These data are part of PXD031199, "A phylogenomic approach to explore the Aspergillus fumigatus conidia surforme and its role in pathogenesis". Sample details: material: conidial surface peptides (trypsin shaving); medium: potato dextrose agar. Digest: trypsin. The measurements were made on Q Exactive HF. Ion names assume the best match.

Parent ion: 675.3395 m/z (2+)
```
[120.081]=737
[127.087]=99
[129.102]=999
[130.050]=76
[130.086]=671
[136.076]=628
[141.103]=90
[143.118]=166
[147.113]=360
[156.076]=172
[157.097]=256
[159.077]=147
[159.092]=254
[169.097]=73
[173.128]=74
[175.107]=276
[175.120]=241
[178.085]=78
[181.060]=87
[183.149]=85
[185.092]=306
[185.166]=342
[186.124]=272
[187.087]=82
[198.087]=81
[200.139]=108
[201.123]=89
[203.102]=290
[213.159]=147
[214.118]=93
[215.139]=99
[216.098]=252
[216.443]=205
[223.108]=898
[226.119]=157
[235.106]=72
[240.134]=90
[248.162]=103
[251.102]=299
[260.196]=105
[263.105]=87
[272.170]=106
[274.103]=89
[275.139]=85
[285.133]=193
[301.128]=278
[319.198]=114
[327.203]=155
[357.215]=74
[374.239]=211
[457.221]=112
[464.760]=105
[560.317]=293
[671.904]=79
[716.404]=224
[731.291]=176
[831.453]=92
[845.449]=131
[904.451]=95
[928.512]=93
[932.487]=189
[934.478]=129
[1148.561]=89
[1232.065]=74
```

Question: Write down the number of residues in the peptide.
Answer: It has 12 residues.

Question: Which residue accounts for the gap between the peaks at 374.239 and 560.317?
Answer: Difference 186.078, in line with tryptophan (W) (residue mass 186.079).

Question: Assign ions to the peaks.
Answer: 129.102: y1-H2O | 130.086: y1-NH3 | 147.113: y1 | 185.092: b2-H2O | 560.317: y4 | 203.102: b2 | 175.107: a2 | 159.092: immonium W | 716.404: y6 | 374.239: y3 | 932.487: y8 | 845.449: y7 | 457.221: int(GVWN) | 260.196: y2 | 274.103: int(SEG) | 357.215: y3-NH3

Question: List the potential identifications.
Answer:
1. TTSQSEGVWNIK - 99%

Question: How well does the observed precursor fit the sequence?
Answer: m/z (calc) = 675.3384; error = +1.6 ppm.